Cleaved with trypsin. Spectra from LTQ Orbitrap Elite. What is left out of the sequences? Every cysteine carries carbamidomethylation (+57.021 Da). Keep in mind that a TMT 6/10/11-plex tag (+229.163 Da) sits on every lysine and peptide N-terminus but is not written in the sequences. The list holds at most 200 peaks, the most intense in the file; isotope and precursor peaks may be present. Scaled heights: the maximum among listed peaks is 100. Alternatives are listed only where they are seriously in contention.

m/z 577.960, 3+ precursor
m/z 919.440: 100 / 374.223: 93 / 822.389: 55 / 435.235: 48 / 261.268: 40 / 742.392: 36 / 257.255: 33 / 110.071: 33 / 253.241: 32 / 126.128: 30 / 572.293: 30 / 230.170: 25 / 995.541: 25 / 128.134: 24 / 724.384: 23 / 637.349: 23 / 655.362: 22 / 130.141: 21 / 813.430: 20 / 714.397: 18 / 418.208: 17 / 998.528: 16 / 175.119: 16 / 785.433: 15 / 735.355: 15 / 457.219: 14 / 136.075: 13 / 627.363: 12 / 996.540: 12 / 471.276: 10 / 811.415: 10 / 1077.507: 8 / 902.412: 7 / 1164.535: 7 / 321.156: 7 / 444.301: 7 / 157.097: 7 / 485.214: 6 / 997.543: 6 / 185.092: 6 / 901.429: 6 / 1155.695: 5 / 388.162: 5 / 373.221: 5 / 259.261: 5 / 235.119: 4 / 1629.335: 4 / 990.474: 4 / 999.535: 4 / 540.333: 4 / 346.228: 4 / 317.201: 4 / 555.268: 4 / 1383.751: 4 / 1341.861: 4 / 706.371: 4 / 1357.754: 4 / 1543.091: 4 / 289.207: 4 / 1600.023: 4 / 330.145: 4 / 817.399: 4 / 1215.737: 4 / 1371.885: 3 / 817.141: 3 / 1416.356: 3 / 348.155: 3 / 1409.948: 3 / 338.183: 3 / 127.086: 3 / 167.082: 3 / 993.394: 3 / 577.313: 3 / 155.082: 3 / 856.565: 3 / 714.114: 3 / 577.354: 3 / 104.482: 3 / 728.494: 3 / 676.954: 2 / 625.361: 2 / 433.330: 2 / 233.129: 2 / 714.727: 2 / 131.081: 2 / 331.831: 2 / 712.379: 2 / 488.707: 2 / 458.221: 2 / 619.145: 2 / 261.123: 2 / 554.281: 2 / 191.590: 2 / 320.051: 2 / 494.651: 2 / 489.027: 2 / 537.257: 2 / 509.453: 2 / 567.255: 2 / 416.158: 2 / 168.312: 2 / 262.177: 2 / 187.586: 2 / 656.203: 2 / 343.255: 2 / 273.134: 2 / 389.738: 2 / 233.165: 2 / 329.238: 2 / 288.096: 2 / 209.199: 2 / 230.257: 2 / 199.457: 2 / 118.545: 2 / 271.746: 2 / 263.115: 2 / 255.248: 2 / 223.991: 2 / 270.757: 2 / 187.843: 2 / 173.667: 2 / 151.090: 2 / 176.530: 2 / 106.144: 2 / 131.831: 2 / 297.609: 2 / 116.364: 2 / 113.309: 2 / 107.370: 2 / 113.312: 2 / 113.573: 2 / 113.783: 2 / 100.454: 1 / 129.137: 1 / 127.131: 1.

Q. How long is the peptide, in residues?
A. Number of residues: 14.

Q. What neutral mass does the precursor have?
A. Mass (neutral) 1730.858 Da, computed as (m/z − 1.00728) × 3.

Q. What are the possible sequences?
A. SGPPSSAPSYHPYR
Conf.: very high, 99%

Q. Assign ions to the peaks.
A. 919.440 (y7); 374.223 (b2); 822.389 (y6); 435.235 (y3); 742.392 (b6); 110.071 (immonium H); 126.128 (reporter); 572.293 (y4); 230.170 (cleaved tag); 128.134 (reporter); 724.384 (b6-H2O); 637.349 (b5-H2O); 655.362 (b5); 130.141 (reporter); 813.430 (b7); 714.397 (a6); 418.208 (y3-NH3); 175.119 (y1); 785.433 (a7); 735.355 (y5); 136.075 (immonium Y); 627.363 (a5); 471.276 (b3); 1077.507 (y9); 902.412 (y7-NH3); 1164.535 (y10); 321.156 (y2-NH3); 157.097 (internal-PS-CO); 485.214 (internal-PSYH); 185.092 (internal-PS); 901.429 (y7-H2O); 388.162 (internal-SYH); 235.119 (internal-HP); 990.474 (y8); 346.228 (a2); 317.201 (b1); 555.268 (y4-NH3); 289.207 (a1); 330.145 (internal-PSY-H2O); 348.155 (internal-PSY); 338.183 (y2); 127.086 (internal-GP-CO); 167.082 (internal-PS-H2O); 155.082 (internal-GP); 233.129 (internal-PY-CO); 261.123 (internal-PY); 554.281 (y4-H2O); 129.137 (reporter); 127.131 (reporter)

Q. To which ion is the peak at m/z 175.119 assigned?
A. Identity of m/z 175.119: y1 - the last residue (R), charge 1+.

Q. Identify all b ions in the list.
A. b1, b2, b3, b5, b6 and b7.